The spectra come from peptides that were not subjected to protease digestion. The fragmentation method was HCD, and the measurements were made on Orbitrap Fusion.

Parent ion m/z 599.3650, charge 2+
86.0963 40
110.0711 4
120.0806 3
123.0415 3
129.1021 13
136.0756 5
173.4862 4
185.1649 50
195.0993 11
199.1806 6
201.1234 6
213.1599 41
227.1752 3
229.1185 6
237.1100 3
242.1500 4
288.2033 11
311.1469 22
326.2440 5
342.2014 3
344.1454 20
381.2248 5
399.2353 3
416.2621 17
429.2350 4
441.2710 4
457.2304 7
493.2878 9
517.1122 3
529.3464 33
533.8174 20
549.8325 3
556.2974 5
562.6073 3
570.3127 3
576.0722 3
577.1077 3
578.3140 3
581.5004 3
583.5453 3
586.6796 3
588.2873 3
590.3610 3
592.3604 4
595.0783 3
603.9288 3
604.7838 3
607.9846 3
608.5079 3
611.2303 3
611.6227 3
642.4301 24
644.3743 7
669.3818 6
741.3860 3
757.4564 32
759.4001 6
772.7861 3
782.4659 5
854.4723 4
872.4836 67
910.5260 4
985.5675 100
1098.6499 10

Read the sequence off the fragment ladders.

The precursor m/z of 599.3650 at charge 2+ translates to a neutral mass of 1196.715 Da.

We read the y series from the C-terminus, starting from water plus a proton (19.018):
y2 288.2033: +269.1855 = a gap (could be L/I + R, in either order)
y3 416.2621: +128.0588 = Q
y4 529.3464: +113.0843 = L/I
y5 642.4301: +113.0837 = L/I
y6 757.4564: +115.0263 = D
y7 872.4836: +115.0272 = D
y8 985.5675: +113.0839 = L/I
y9 1098.6499: +113.0824 = L/I
Mass difference, last y ion to MH+: 99.07 = V

The b-ion series, read from the N-terminus, with a start of 1.007 (one proton):
b2 213.1599: +212.1526 = a gap (could be L/I + V, in either order)
b3 326.2440: +113.0841 = L/I
b4 441.2710: +115.0270 = D
b5 556.2974: +115.0264 = D
b6 669.3818: +113.0844 = L/I
b7 782.4659: +113.0841 = L/I
b8 910.5260: +128.0601 = Q
Subtracting water and the last b ion from MH+: 269.19 = a gap (could be L/I + R, in either order)

Combined: VLLDDLLQ<269.1855>. These steps give only the mass of each gap. I and L are not distinguished.

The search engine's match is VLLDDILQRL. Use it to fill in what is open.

269.1855 Da is RL, whose residues add up to 269.185.
Total: 1196.713 Da calculated, 1196.715 Da from the precursor.

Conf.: 99%
Peak assignments: 985.5675 [y8]; 872.4836 [y7]; 185.1649 [a2]; 213.1599 [b2]; 86.0963 [L/I immonium]; 529.3464 [y4]; 757.4564 [y6]; 642.4301 [y5]; 344.1454 [int LDD]; 533.8174 [b9²⁺]; 416.2621 [y3]; 288.2033 [y2]; 1098.6499 [y9]; 493.2878 [y8²⁺]; 457.2304 [int LLDD]; 229.1185 [int LD]; 669.3818 [b6]; 201.1234 [int LD-CO]; 199.1806 [int LL-CO]; 782.4659 [b7]; 326.2440 [b3]; 556.2974 [b5]; 910.5260 [b8]; 441.2710 [b4]; 854.4723 [y7-H2O]; 242.1500 [int LQ]; 590.3610 [parent-H2O²⁺]; 227.1752 [int LL]; 549.8325 [y9²⁺]; 399.2353 [y3-NH3]; 342.2014 [int LLD]